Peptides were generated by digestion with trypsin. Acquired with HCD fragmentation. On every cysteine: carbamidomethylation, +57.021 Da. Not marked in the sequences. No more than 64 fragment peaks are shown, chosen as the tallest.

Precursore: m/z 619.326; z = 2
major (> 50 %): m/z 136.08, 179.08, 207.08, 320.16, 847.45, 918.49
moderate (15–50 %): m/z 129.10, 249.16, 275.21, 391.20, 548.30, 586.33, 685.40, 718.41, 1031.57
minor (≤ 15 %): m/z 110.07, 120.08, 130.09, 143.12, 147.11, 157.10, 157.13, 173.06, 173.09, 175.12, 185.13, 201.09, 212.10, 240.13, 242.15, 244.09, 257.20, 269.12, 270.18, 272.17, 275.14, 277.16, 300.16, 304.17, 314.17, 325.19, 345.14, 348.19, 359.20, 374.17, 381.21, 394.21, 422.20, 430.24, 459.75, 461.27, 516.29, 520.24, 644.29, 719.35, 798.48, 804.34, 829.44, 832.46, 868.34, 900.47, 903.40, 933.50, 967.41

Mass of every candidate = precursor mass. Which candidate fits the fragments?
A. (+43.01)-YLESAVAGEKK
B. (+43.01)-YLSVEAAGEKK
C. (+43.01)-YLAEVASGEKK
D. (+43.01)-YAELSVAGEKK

(C)
Matched fragment ions of the b and y series: 9 for A, 9 for B, 14 for C and 8 for D.

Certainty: 85%
Ions assigned: 129.10 = y1-H2O | 130.09 = y1-NH3 | 136.08 = immonium Y | 147.11 = y1 | 157.13 = LA-CO internal | 173.09 = AE-CO internal | 179.08 = a1 | 185.13 = LA internal | 201.09 = AE internal | 207.08 = b1 | 257.20 = y2-H2O | 275.21 = y2 | 300.16 = AEV internal | 314.17 = LAE internal | 320.16 = b2 | 345.14 = ASGE internal | 391.20 = b3 | 459.75 = y9^2+ | 461.27 = y4 | 516.29 = y10^2+ | 520.24 = b4 | 548.30 = y5 | 718.41 = y7 | 829.44 = y8-H2O | 847.45 = y8 | 900.47 = y9-H2O | 918.49 = y9 | 1031.57 = y10